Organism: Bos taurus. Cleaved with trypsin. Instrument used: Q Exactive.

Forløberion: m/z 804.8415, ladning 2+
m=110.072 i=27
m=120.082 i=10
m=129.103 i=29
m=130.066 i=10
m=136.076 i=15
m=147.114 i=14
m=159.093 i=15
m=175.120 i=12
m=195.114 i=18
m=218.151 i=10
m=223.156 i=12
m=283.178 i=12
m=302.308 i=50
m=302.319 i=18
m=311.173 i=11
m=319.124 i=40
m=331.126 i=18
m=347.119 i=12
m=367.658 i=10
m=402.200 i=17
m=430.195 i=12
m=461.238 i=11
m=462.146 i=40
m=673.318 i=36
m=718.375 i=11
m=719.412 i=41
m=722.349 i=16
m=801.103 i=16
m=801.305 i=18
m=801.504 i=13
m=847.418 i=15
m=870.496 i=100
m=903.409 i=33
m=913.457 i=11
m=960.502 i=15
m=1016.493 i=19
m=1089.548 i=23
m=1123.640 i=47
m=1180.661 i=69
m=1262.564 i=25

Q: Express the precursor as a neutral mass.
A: 1607.668 Da; that is (m/z − 1.00728) times 2.

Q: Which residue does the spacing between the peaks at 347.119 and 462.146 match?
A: Delta = 115.027; match: aspartate (D) (residue mass 115.027).

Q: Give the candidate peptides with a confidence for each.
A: C(cam)WDMLTEPDGQEK
Confidence: secure

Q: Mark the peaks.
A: 129.103: y1-H2O+, 147.114: y1+, 159.093: immonium W, 319.124: a2+, 347.119: b2+, 461.238: y4+, 462.146: b3+, 673.318: y6+, 903.409: y8+, 1016.493: y9+, 1262.564: y11+

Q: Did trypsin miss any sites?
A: No.

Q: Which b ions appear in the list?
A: b2 and b3.